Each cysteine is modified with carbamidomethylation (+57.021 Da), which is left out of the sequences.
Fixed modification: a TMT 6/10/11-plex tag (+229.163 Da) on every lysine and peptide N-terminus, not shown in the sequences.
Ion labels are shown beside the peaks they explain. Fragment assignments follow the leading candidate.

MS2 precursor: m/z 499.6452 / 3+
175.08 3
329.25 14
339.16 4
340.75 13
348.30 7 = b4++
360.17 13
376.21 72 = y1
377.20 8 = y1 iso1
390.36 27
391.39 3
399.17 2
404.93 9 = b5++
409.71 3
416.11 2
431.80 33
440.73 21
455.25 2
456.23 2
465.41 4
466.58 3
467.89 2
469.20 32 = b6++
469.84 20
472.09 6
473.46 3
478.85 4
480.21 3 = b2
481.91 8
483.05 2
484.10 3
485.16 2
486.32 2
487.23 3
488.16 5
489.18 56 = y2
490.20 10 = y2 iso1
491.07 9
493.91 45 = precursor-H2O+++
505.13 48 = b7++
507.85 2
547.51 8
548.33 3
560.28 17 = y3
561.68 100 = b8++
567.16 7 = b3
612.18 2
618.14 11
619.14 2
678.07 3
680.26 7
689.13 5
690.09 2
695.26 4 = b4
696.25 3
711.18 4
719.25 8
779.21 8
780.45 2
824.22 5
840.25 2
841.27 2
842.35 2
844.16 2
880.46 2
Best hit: HLSQLEAIK, 0.99
Theoretical neutral mass: 1495.9128 Da | Precursor mass error: +0.6 ppm | Backbone bonds with an ion: 7 of 8 | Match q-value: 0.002 | Protein's organism: Mus musculus

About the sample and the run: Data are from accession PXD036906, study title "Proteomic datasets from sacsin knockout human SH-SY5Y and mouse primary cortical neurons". This sample is of Mus musculus origin. Digest: trypsin. Fragmentation method: CID. The fragment scans are low resolution (about ±0.5 m/z).